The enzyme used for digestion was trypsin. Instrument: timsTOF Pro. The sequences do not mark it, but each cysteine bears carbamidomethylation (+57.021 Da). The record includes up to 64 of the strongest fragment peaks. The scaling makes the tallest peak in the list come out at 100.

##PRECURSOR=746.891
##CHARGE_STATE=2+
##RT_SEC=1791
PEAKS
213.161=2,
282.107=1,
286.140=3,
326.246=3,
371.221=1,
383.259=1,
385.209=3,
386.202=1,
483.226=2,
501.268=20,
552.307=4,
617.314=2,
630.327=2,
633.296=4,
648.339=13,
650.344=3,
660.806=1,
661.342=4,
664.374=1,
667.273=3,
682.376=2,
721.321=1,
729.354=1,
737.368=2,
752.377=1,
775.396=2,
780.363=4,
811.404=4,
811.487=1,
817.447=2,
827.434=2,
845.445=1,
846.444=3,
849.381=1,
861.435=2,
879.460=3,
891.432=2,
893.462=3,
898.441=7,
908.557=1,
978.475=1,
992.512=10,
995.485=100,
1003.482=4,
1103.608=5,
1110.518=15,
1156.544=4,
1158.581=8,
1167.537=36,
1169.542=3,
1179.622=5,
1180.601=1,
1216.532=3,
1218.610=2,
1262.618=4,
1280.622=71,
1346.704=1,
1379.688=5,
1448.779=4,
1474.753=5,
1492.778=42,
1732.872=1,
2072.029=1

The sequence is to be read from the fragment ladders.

Precursor m/z 746.891 at 2+ works out to 1491.767 Da neutral mass.

The y-ion series, read from the C-terminus, with a start of 19.018 (water plus a proton):
y ion 501.268: +482.250 = an open gap
y ion 648.339: +147.071 = F
y ion 811.404: +163.065 = Y
y ion 898.441: +87.037 = S
y ion 995.485: +97.044 = P
y ion 1110.518: +115.033 = D
y ion 1167.537: +57.019 = G
y ion 1280.622: +113.085 = L/I
y ion 1379.688: +99.066 = V
Beyond the last y ion, up to the whole peptide (MH+): 113.09 = L/I

b series, read from the N-terminus, starting from a proton (1.007):
b2 213.161: +212.154 = possibly L/I + V
b3 326.246: +113.085 = L/I
b ion 682.376: +356.130 = an open gap
b ion 845.445: +163.069 = Y
b ion 992.512: +147.067 = F
b ion 1218.610: +226.098 = possibly E + P
From the last b ion to the whole peptide (MH+, less water): 256.15 = possibly K + Q

Result: LVLGDPSYF[226.098 Da][256.15 Da], incomplete where a mass is shown. Each L may be isoleucine.

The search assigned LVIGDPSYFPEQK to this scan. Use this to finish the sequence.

226.098 Da is PE, whose residues add up to 226.095.
256.15 Da is QK, whose residues add up to 256.154.
The peptide's calculated mass is 1491.761 Da.

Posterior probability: 99%
Peak identities: {"y8": 995.485, "y11": 1280.622, "parent": 1492.778, "y10": 1167.537, "y4": 501.268, "y9": 1110.518, "y5": 648.339, "b9": 992.512, "y7": 898.441, "y12": 1379.688, "y6": 811.404, "y11-H2O": 1262.618, "b3": 326.246, "internal-IGD": 286.140, "internal-VIGD": 385.209, "a8": 817.447, "y5-H2O": 630.327, "b8-H2O": 827.434, "b11": 1218.610, "b7": 682.376, "b2": 213.161, "b8": 845.445, "y3-H2O": 386.202, "internal-PSYFPE": 721.321, "b7-H2O": 664.374}